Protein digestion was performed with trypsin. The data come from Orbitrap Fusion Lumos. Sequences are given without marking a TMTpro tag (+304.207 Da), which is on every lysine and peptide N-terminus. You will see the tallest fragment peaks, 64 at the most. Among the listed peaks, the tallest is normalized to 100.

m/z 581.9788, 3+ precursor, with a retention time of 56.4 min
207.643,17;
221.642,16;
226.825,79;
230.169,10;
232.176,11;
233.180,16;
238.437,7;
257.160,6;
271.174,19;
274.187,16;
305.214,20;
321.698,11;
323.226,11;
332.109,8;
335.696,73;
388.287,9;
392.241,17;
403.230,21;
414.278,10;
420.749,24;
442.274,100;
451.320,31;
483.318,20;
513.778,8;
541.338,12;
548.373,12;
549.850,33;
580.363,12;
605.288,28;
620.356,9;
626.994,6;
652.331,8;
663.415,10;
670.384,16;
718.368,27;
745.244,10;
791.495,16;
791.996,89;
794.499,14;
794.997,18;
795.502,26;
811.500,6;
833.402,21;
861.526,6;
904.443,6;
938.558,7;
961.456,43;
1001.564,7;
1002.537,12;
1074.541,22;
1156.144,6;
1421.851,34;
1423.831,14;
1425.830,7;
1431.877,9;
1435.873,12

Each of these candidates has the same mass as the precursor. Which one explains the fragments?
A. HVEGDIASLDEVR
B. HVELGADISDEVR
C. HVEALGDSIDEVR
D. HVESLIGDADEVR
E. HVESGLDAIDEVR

It's B: HVELGADISDEVR. Totals of matched b and y ions: 11 for A, 17 for B, 12 for C, 9 for D and 9 for E.

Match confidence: 99%
Assignments: [(442.274, "b1"), (335.696, "b3^2"), (961.456, "y9"), (605.288, "y5"), (718.368, "y6"), (420.749, "b5^2"), (1074.541, "y10"), (833.402, "y7"), (403.230, "y3"), (305.214, "intact tag"), (271.174, "b2^2"), (392.241, "b4^2"), (274.187, "y2"), (670.384, "b3"), (221.642, "b1^2"), (541.338, "b2"), (414.278, "a1"), (332.109, "int(SDE)"), (513.778, "b7^2"), (904.443, "y8"), (257.160, "y2-17")]